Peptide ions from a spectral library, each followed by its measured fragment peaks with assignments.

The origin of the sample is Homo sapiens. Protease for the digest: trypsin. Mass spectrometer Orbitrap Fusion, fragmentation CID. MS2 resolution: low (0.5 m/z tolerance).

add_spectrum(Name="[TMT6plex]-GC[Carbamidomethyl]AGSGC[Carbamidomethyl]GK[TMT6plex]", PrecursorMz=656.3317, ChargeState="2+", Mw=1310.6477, peakList=[
    (230.13, 283),
    (247.94, 82),
    (287.07, 123, "b1"),
    (376.19, 130, "y1"),
    (419.16, 132, "a2"),
    (433.25, 248, "y2"),
    (447.15, 208, "b2"),
    (490.18, 258, "a3"),
    (518.24, 285, "b3"),
    (519.17, 116, "b3 M+1"),
    (547.23, 89),
    (547.93, 70),
    (570.33, 65),
    (571.29, 228),
    (575.34, 202, "b4 or y3-H2O"),
    (577.40, 180),
    (578.05, 168),
    (578.84, 86),
    (583.22, 62),
    (587.75, 149),
    (591.15, 130),
    (593.22, 131, "y3"),
    (596.01, 145),
    (601.92, 343),
    (603.72, 85),
    (609.23, 118),
    (610.70, 495),
    (611.41, 71),
    (613.22, 135),
    (615.81, 82),
    (622.04, 88),
    (624.36, 171),
    (626.21, 132),
    (628.57, 120),
    (632.69, 111),
    (633.37, 92),
    (634.25, 285),
    (635.31, 121),
    (638.27, 487),
    (639.29, 165),
    (640.46, 506),
    (641.38, 292),
    (644.37, 87, "b5-H2O"),
    (645.66, 289),
    (647.45, 976, "precursor-H2O(2+)"),
    (648.43, 364),
    (650.41, 680, "y4"),
    (651.79, 102),
    (662.37, 228, "b5"),
    (669.26, 75),
    (670.49, 90),
    (672.24, 83),
    (678.57, 68),
    (681.21, 71),
    (684.41, 114),
    (690.19, 92),
    (698.71, 62),
    (700.93, 113),
    (702.44, 77),
    (705.19, 114),
    (713.83, 87),
    (719.24, 91, "b6"),
    (727.12, 110),
    (737.37, 270, "y5"),
    (738.65, 210),
    (739.33, 75),
    (756.66, 240),
    (768.11, 267),
    (769.02, 69),
    (770.25, 84),
    (772.41, 98),
    (775.56, 126),
    (777.51, 90),
    (778.52, 93),
    (794.36, 567, "y6"),
    (795.40, 98, "y6 M+1"),
    (799.54, 168),
    (817.14, 74),
    (822.65, 80),
    (849.45, 75),
    (865.40, 384, "y7"),
    (879.32, 130, "b7"),
    (905.90, 98),
    (921.15, 65),
    (954.26, 301),
    (960.18, 115),
    (961.06, 71),
    (984.02, 62),
    (1025.47, 181, "y8"),
    (1059.64, 65),
    (1082.45, 376),
    (1136.58, 78),
    (1137.30, 92),
    (1139.44, 89),
    (1153.48, 263),
    (1154.42, 799),
    (1155.51, 699),
    (1156.52, 999),
    (1157.48, 814),
    (1279.94, 157)
])
Posterior probability: 99%

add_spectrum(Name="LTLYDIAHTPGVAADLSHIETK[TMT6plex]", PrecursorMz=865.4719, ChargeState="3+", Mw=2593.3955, peakList=[
    (376.26, 157, "y1"),
    (428.77, 99, "y5(2+)"),
    (472.30, 56, "y6(2+)"),
    (477.29, 211, "y2"),
    (528.75, 112, "y7(2+)"),
    (588.30, 131, "b5-H2O or y3-H2O"),
    (605.55, 73),
    (606.37, 713, "y3"),
    (657.41, 78),
    (659.34, 49),
    (663.72, 61),
    (665.27, 151),
    (677.42, 55),
    (701.39, 82, "b6-H2O or y4-H2O"),
    (702.21, 86, "y18(3+)"),
    (719.44, 465, "y4"),
    (720.40, 66, "y4 M+1"),
    (735.51, 71, "y12(2+)"),
    (737.66, 75),
    (746.75, 63),
    (756.46, 170, "y19(3+)"),
    (769.80, 49, "b15(2+)"),
    (772.48, 94, "b7-H2O"),
    (775.07, 117, "y13-H2O(2+)"),
    (778.50, 99),
    (779.44, 48),
    (783.37, 87),
    (784.05, 999, "y13(2+)"),
    (785.26, 52),
    (790.43, 77, "b7"),
    (793.92, 112),
    (812.44, 53),
    (813.41, 57),
    (816.32, 48),
    (821.81, 95),
    (825.48, 72, "y14-H2O(2+)"),
    (826.85, 47),
    (827.75, 48),
    (830.74, 52),
    (834.53, 496, "y14(2+)"),
    (835.58, 51),
    (838.33, 55),
    (839.29, 51),
    (840.52, 53),
    (843.84, 125),
    (844.82, 100),
    (847.56, 60),
    (849.77, 98),
    (850.89, 92),
    (852.71, 46),
    (853.45, 212),
    (856.48, 156, "y5"),
    (859.50, 101, "precursor-H2O(3+)"),
    (894.00, 250, "y15-H2O(2+)"),
    (899.55, 56),
    (903.07, 610, "y15(2+)"),
    (920.57, 87),
    (923.74, 53),
    (924.68, 99),
    (927.41, 170, "b8"),
    (928.35, 53, "b8 M+1"),
    (929.60, 414, "b18-H2O(2+) or y16-H2O(2+)"),
    (938.53, 786, "y16(2+) or b18(2+)"),
    (939.56, 58),
    (943.53, 154, "y6"),
    (944.65, 46, "y6 M+1"),
    (950.89, 45),
    (951.81, 55),
    (961.16, 70),
    (964.25, 47),
    (980.98, 69),
    (986.04, 164, "b19-H2O(2+) or y17-H2O(2+)"),
    (995.13, 628, "b19(2+) or y17(2+)"),
    (1010.48, 86, "b9-H2O"),
    (1015.19, 48),
    (1028.53, 330, "b9"),
    (1029.43, 97, "b9 M+1"),
    (1036.26, 65),
    (1037.38, 118),
    (1050.67, 64),
    (1052.46, 158, "y18(2+)"),
    (1056.56, 75, "y7"),
    (1059.61, 201, "b20(2+)"),
    (1062.77, 74),
    (1065.66, 64),
    (1066.51, 98),
    (1096.59, 69),
    (1100.82, 46),
    (1109.75, 72),
    (1110.49, 51),
    (1134.18, 103, "y19(2+)"),
    (1171.64, 53, "y8"),
    (1219.25, 63),
    (1220.21, 52),
    (1281.62, 62, "b12"),
    (1538.78, 113, "b15"),
    (1566.84, 63, "y13"),
    (1651.87, 65, "b16"),
    (1720.86, 74, "b17-H2O"),
    (1738.82, 75, "b17")
])
Posterior probability: 99%